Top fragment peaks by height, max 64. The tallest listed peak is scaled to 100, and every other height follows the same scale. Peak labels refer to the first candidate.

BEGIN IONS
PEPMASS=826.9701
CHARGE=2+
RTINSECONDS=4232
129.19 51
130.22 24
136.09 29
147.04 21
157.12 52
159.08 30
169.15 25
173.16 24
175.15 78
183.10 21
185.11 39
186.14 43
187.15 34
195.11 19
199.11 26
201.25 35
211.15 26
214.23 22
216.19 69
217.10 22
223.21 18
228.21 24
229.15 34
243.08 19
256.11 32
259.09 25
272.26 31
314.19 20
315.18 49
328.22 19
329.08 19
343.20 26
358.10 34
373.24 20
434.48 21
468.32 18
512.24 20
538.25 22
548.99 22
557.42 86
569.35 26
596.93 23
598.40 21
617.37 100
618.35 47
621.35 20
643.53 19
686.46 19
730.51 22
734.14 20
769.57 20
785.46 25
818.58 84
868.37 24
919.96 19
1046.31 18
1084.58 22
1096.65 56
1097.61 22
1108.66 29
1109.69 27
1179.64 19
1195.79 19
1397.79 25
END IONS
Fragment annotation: {"175.15": "y1 +R", "557.42": "y5", "785.46": "y7 +LD", "1084.58": "y10 +GLE", "1397.79": "y13 +PSE", "256.11": "b2 +RV", "569.35": "b5 +PSE", "868.37": "b8 +GLE", "1096.65": "b10 +LD", "548.99": "b10 2+", "157.12": "y1-H2O", "229.15": "y2-NH3", "328.22": "y3-NH3", "129.19": "a1", "228.21": "a2 or y2-H2O", "1195.79": "b11 or y11-H2O", "1097.61": "b10 isotope"}
Ranked matches:
  RVPSEGLELDVLVAR [good, 90%]
PTMs: none
Monoisotopic mass: 1651.9257 Da
Precursor mass error: -0.0 ppm
Explained intensity: 31%
Cleavages seen: 5 of 14
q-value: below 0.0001
Source protein: Glycine cleavage T protein (Aminomethyl transferase) (MSMEI_5642, I7G8V2)
Residues: 169-183
Species: Mycolicibacterium smegmatis
Observed mass: 1651.926 Da
Order not fixed by the main ion series: R1-V2, P3-E5, G6-E8, L9-D10, V11-A14

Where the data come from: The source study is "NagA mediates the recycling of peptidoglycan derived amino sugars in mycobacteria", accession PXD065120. Source species: Mycolicibacterium smegmatis. Conditions of this sample: material: whole cells; medium: Middlebrook 7H9; time: mid-exponential phase (OD600 0.8); genotype: wild type. Digestion: trypsin. Run on Orbitrap Fusion. Fragments were measured at unit resolution, so match them within 0.5 m/z.